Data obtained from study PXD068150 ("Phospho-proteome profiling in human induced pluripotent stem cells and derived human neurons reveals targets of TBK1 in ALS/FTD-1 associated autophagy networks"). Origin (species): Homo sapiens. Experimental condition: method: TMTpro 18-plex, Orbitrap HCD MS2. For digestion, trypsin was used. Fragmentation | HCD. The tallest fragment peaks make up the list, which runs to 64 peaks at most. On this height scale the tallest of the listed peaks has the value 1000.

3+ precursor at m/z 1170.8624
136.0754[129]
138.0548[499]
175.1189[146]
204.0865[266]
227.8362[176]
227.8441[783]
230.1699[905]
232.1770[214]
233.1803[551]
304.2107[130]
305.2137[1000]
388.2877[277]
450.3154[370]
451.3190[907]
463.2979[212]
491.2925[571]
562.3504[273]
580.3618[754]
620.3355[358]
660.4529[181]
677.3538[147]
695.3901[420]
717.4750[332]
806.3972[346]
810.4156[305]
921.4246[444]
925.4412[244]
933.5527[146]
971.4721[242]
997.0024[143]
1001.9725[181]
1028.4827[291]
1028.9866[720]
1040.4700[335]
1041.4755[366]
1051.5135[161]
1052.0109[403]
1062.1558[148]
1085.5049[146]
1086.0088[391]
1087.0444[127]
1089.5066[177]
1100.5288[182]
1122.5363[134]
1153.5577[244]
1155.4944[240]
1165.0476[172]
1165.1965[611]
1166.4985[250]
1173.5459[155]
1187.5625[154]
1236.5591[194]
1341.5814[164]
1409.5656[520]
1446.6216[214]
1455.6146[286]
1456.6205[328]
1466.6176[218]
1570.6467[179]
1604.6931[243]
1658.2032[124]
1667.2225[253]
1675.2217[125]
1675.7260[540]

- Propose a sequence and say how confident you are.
  (tmtpro)-WEGEDEDEDVK(tmtpro)DNWDDDDDEK(tmtpro) (99%)

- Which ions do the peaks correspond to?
  451.3190 → y1+
580.3618 → y2+
695.3901 → y3+
810.4156 → y4+
925.4412 → y5+
1040.4700 → y6+
1155.4944 → y7+
1341.5814 → y8+
1455.6146 → y9+
1570.6467 → y10+
1001.9725 → y11++
1051.5135 → y12++
1173.5459 → y14++
491.2925 → b1+
620.3355 → b2+
677.3538 → b3+
806.3972 → b4+
921.4246 → b5+
1409.5656 → b9+
1028.4827 → b12++
1085.5049 → b13++
562.3504 → y2-H2O+
463.2979 → a1+
1165.1965 → p-NH3+++
305.2137 → intact tag
1041.4755 → y6+ 13C
1456.6205 → y9+ 13C